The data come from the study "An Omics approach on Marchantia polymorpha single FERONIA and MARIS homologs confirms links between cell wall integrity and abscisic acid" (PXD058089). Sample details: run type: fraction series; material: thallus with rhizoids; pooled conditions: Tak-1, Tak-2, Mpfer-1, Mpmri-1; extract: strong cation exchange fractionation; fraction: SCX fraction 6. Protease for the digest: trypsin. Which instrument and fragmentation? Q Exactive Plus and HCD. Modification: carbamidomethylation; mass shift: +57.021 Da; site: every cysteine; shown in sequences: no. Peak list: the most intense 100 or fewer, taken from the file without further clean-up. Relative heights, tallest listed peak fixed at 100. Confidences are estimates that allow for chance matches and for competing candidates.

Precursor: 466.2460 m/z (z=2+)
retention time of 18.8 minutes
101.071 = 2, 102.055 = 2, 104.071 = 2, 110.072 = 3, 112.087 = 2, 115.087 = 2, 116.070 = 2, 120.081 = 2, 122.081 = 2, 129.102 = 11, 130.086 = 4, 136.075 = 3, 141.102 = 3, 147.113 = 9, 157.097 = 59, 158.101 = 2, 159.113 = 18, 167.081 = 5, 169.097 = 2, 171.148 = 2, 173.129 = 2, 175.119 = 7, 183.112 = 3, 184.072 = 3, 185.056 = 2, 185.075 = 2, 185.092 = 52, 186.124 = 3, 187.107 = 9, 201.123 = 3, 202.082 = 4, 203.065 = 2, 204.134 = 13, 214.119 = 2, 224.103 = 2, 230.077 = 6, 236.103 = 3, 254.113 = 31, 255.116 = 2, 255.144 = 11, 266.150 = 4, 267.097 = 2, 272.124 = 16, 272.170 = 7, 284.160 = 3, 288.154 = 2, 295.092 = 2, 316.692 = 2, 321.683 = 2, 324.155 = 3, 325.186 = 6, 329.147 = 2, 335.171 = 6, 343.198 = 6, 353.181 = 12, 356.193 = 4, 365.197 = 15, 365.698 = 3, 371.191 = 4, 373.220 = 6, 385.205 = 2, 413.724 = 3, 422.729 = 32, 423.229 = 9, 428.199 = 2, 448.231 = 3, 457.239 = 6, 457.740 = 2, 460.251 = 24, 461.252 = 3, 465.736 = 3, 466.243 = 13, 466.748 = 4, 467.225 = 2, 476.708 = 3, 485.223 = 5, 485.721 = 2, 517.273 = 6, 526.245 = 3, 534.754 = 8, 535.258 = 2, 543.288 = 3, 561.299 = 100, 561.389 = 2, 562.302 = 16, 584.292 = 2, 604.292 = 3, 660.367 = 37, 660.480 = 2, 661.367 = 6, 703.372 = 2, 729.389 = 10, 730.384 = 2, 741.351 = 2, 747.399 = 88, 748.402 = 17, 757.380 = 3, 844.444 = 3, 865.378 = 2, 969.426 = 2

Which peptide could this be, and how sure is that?
SPSVTSTPR [0.99]

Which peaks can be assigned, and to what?
y5: 561.299
y7: 747.399
a2: 157.097
b2: 185.092
y6: 660.367
y8 2+: 422.729
b3-H2O: 254.113
y4: 460.251
int. SV-CO: 159.113
y7 M+1: 748.402
b3: 272.124
y5 M+1: 562.302
y7-H2O 2+: 365.197
prec 2+: 466.243
b4-H2O: 353.181
y2-NH3: 255.144
y7-H2O: 729.389
y8 2+ M+1: 423.229
int. SV: 187.107
y2: 272.170
y1: 175.119
a4: 343.198
y3: 373.220
y6 M+1: 661.367
prec-H2O 2+: 457.239
b2-H2O: 167.081
int. PSV-H2O: 266.150
prec 2+ M+1: 466.748
y3-NH3: 356.193
b4: 371.191
int. PSV: 284.160
y7-H2O 2+ M+1: 365.698
y5-H2O: 543.288
y4 M+1: 461.252
y8-H2O 2+: 413.724
int. VT: 201.123
b8: 757.380
y8: 844.444
int. VT-H2O: 183.112
b3-H2O M+1: 255.116
int. VT-CO: 173.129
prec-H2O 2+ M+1: 457.740
int. SVT: 288.154
a2 M+1: 158.101
y6-H2O 2+: 321.683
int. PSVT: 385.205
int. SV-H2O: 169.097
immonium R-NH3: 112.087

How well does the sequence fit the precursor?
Compared with the calculated m/z (466.2458), the error amounts to +0.4 ppm.

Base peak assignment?
m/z 561.299 = y5; the last 5 residues (TSTPR), charge 1+.